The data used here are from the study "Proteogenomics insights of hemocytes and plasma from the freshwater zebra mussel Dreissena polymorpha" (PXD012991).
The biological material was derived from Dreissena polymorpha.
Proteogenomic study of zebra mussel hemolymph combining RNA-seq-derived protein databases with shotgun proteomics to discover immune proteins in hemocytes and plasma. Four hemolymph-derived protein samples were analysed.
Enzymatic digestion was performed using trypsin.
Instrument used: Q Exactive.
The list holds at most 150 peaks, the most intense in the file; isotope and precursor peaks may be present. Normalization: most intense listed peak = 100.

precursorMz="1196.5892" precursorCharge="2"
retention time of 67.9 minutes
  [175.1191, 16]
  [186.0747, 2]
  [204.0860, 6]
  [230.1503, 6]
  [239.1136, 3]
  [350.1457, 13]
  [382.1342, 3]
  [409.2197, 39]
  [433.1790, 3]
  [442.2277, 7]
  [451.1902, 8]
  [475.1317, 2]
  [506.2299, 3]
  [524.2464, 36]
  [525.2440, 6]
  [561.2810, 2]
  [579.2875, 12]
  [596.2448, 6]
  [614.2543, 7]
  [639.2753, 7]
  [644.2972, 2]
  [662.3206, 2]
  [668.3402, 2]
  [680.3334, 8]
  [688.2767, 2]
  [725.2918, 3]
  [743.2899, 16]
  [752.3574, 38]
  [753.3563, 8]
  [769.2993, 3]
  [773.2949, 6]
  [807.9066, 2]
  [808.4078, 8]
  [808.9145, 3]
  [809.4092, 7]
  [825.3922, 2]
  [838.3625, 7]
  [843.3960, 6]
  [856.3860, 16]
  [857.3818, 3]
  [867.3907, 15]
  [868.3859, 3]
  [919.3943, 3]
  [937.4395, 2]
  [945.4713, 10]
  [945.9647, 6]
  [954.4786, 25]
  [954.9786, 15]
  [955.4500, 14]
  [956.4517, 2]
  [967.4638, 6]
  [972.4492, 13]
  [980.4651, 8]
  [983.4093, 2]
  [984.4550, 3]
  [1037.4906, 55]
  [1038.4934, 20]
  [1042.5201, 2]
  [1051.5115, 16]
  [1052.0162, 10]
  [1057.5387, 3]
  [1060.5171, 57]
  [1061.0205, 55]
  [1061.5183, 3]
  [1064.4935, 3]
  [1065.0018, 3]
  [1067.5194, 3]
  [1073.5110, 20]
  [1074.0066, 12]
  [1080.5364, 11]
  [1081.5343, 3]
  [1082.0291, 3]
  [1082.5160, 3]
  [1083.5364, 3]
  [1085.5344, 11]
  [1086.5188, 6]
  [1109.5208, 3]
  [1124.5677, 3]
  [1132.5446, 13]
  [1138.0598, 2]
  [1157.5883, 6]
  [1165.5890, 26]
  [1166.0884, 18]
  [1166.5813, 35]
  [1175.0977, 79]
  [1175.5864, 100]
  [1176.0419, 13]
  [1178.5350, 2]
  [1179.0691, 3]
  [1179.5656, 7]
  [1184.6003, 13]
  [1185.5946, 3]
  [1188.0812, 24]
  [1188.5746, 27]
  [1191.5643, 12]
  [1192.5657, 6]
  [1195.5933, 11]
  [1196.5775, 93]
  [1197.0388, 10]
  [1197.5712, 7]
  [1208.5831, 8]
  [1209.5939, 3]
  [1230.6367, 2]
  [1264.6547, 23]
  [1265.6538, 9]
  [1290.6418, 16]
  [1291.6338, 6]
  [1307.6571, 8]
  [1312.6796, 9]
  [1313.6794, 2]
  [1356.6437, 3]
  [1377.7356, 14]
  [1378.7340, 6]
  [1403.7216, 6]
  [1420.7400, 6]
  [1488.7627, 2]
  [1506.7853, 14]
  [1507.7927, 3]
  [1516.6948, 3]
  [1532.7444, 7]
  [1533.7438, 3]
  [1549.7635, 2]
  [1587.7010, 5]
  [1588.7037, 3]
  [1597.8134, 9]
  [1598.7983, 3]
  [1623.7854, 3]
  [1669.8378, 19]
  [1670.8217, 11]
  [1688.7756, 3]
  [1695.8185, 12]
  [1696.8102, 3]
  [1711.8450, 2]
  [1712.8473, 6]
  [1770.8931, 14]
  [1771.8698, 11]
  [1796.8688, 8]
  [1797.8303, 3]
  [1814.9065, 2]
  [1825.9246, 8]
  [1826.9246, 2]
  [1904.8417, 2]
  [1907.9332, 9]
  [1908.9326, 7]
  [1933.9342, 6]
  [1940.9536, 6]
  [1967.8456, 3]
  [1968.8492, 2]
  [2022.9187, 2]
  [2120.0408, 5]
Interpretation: TKPDHTYEIVK[+43.0058]GLDIDDFSR [high]
Mass error: -2.8 ppm | Observed mass: 2391.164 Da
Peak annotations: y1 +R 175.1191 | y3 +FS 409.2197 | y4 +D 524.2464 | y5 +D 639.2753 | y6 +I 752.3574 | y7 +D 867.3907 | y8 +L 980.4651 | y9 +G 1037.4906 | y10 +K[+43.0058] 1208.5831 | y11 +V 1307.6571 | y12 +I 1420.7400 | y13 +E 1549.7635 | y14 +Y 1712.8473 | b2 +TK 230.1503 | b4 +PD 442.2277 | b5 +H 579.2875 | b6 +T 680.3334 | b7 +Y 843.3960 | b8 +E 972.4492 | b9 +I 1085.5344 | b10 +V 1184.6003 | b19++ 1109.5208 | y4-H2O 506.2299 | y10-NH3 1191.5643 | y11-NH3 1290.6418 | y12-NH3 1403.7216 | y13-NH3 1532.7444 | y14-NH3 1695.8185 | y15-NH3 1796.8688 | y16-NH3 1933.9342 | y16-NH3++ 967.4638 | y18-NH3++ 1073.5110 | b5-H2O 561.2810 | b6-H2O 662.3206 | b7-H2O 825.3922 | b9-H2O 1067.5194 | b10-H2O 1166.5813 | b14-NH3 1623.7854 | prec-NH3++ 1188.0812 | HT internal 239.1136 | PDH internal 350.1457 | PDHT internal 451.1902 | PDHTY internal 614.2543 | y6 13C 753.3563 | y9 13C 1038.4934 | y18-NH3++ 13C 1074.0066 | b10 13C 1185.5946 | prec-NH3++ 13C 1188.5746 | y10-NH3 13C 1192.5657 | y10 13C 1209.5939 | y13-NH3 13C 1533.7438 | y14-NH3 13C 1696.8102